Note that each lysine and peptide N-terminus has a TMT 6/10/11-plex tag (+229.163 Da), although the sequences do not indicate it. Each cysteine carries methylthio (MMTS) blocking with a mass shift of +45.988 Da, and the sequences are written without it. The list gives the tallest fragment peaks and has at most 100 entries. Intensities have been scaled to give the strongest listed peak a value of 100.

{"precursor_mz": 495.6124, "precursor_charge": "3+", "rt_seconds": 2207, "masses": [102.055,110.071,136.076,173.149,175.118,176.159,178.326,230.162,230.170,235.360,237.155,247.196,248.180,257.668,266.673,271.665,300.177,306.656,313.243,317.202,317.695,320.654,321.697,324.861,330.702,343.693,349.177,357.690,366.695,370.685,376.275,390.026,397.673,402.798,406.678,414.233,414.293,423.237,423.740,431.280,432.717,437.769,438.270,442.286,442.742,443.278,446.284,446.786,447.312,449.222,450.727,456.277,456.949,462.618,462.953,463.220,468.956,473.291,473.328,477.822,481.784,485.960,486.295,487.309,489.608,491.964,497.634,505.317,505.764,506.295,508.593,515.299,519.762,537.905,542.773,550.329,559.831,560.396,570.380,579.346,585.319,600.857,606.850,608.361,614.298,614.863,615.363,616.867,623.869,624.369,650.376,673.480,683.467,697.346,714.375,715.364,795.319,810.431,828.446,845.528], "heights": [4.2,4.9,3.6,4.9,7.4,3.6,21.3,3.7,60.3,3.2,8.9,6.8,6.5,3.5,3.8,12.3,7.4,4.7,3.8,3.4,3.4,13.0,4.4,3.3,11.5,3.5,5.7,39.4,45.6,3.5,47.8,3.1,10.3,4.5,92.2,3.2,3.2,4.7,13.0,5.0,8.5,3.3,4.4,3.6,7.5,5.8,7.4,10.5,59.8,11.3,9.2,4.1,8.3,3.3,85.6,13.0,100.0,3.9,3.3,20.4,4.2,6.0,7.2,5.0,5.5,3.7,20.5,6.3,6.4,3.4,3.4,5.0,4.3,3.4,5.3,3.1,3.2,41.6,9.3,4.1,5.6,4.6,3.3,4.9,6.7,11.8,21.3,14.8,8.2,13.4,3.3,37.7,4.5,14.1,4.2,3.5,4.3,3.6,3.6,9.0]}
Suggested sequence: SRS(ph)GDILAK
How sure: 0.99
Alternative assignments: none
Modified residues: phosphorylation on S3
Elemental formula: C55[13C]8H112N15[15N]2O21P
Precursor mass error: -0.8 ppm
Backbone bonds with an ion: 7 of 8
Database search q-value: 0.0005
Stretches of unproven order: G4-D5
What each peak is:
- y1, 376.275
- y2, 447.312
- y3, 560.396
- y4, 673.480
- y6, 845.528
- b1, 317.202
- b2++, 237.155
- b3++, 320.654
- b5++, 406.678
- b6++, 463.220
- b7++, 519.762
- b2-NH3, 456.277
- b3-H3PO4++, 271.665
- b4-H3PO4++, 300.177
- b5-H3PO4, 714.375
- b5-NH3, 795.319
- b5-H3PO4++, 357.690
- b5-H2O++, 397.673
- b6-H3PO4++, 414.233
- b8-H3PO4++, 506.295
- precursor-H3PO4+++, 462.953
- precursor-H2O+++, 489.608
- tag ion, 230.170

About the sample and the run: The sample was sourced from Mus musculus. Tissue proteins extracted, trypsin digested, TMT 10-plex labeled and pooled; acetyl-lysine immunoaffinity enrichment, then TiO2 phosphopeptide enrichment of flow-through; 2D nanoLC-MS/MS on Dionex UltiMate 3000 with Orbitrap Fusion Lumos, MS2 quantification. Experimental condition: strain: C57BL/6J; material: quadriceps muscle; extract: TiO2 phosphopeptide enrichment (acetyl-lysine flow-through); sex: male; mixed groups: young, aged, aged + Corylin, pooled reference. Enzyme: trypsin. Spectra were acquired on Orbitrap Fusion Lumos.